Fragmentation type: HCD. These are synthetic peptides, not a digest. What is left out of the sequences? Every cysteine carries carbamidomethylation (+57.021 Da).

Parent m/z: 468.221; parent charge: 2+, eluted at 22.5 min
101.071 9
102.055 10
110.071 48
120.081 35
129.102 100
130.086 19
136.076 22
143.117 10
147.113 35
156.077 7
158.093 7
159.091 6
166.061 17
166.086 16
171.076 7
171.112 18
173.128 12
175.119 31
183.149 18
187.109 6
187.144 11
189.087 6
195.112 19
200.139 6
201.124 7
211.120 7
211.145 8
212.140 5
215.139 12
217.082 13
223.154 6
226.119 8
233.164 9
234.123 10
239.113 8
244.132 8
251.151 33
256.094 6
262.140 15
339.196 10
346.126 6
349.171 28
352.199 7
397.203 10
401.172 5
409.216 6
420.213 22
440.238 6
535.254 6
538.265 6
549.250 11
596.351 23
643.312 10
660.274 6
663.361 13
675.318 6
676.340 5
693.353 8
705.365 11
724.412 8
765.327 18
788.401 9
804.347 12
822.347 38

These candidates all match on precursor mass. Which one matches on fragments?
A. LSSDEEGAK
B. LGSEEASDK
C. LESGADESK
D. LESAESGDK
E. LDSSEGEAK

B, LGSEEASDK.

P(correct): 0.99
Interpreted peaks:
- y1-18, 129.102
- y8, 822.347
- y1, 147.113
- y3, 349.171
- y4, 420.213
- y1-17, 130.086
- y7, 765.327
- b2, 171.112
- y2, 262.140
- y5, 549.250
- Imm-E, 102.055
- a2, 143.117
- internal SEE, 346.126